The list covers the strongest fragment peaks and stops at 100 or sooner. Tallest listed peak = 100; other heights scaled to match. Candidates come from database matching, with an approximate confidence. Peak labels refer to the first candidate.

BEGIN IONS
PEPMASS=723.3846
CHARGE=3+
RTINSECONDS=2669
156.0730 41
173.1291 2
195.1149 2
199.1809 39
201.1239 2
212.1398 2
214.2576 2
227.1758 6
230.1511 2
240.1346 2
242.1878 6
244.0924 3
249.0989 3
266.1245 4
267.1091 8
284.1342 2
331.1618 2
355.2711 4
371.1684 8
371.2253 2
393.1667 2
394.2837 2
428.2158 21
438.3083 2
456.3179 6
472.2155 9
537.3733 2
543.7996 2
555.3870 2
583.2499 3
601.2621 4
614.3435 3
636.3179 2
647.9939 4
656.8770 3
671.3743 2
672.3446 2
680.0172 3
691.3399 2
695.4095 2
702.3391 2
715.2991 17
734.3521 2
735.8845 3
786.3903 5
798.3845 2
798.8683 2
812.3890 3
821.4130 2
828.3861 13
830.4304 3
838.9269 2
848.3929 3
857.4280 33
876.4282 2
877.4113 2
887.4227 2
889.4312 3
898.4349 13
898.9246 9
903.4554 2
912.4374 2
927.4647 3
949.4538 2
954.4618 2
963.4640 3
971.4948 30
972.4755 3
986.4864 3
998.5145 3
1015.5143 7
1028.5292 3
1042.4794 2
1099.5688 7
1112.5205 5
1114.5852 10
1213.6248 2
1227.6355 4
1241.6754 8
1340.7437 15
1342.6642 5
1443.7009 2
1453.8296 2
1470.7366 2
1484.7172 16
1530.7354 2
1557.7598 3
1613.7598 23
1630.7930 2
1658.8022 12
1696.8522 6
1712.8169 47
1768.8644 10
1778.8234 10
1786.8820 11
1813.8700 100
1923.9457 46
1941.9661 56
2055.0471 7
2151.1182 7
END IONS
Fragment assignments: [(284.1342, "y2 +QH"), (371.1684, "y3 +S"), (472.2155, "y4 +T"), (601.2621, "y5 +E"), (715.2991, "y6 +N"), (828.3861, "y7 +I"), (927.4647, "y8 +V"), (1112.5205, "y10 +GQ"), (1484.7172, "y13 +TRD"), (1613.7598, "y14 +E"), (1712.8169, "y15 +V"), (1813.8700, "y16 +T"), (1941.9661, "y17 +K"), (971.4948, "y17++"), (647.9939, "y17+++"), (2055.0471, "y18 +I"), (227.1758, "b2 +LI"), (355.2711, "b3 +K"), (456.3179, "b4 +T"), (555.3870, "b5 +V"), (1241.6754, "b11"), (1340.7437, "b12 +V"), (1453.8296, "b13 +I"), (266.1245, "y2-H2O"), (267.1091, "y2-NH3"), (583.2499, "y5-H2O"), (734.3521, "y13-NH3++"), (798.3845, "y14-H2O++"), (798.8683, "y14-NH3++"), (848.3929, "y15-NH3++"), (898.4349, "y16-H2O++"), (898.9246, "y16-NH3++"), (1923.9457, "y17-H2O"), (438.3083, "b4-H2O"), (537.3733, "b5-H2O"), (998.5145, "b18-NH3++"), (199.1809, "a2"), (173.1291, "TV-CO internal"), (201.1239, "TV internal"), (212.1398, "KT-H2O internal"), (230.1511, "KT internal"), (242.1878, "IK internal"), (244.0924, "NE internal")]
Call: LIKTVETRDGQVINETSQH [very strong, 99%]
Modified residues: none; Theoretical neutral mass: 2167.1233 Da; Explained intensity: 66%; Bonds covered: 14 of 18; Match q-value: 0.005; Species: Homo sapiens; Neutral mass: 2167.132 Da; Residues whose order the peaks leave open: T7-D9, G10-Q11, Q18-H19

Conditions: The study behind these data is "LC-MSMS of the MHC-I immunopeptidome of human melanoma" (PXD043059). The sample analysed here came from Homo sapiens. Sample conditions: extract: MHC class I immunoprecipitated peptides. No protease was added before measurement. Instrument used: orbitrap.